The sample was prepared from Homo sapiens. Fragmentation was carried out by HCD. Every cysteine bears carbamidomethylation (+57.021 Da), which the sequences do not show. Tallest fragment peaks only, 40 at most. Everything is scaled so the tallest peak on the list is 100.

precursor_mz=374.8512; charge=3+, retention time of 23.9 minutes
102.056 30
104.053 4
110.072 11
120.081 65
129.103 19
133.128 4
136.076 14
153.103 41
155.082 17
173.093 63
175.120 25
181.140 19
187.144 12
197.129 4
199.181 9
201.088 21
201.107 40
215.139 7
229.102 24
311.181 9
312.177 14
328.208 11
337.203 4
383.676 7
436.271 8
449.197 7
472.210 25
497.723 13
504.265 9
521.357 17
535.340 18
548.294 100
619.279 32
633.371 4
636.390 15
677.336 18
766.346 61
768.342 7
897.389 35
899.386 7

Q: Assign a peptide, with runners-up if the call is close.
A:
  KPMFFCHR (confident)

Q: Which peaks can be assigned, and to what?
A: 120.081 -> Imm-F, 766.346 -> y5, 897.389 -> y6, 619.279 -> y4, 175.120 -> y1, 472.210 -> y3, 312.177 -> y2, 497.723 -> y7^2+, 110.072 -> Imm-H, 504.265 -> b4, 449.197 -> y6^2+, 383.676 -> y5^2+, 104.053 -> Imm-M

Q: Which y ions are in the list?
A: y1, y2, y3, y4, y5, y6 and y7.

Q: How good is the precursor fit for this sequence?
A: That is an error of +4.9 ppm, since the calculated m/z is 374.8494.

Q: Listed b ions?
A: b4.

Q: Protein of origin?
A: AN1-type zinc finger protein 1 (ZFAND1, Q8TCF1), residues 179 to 186.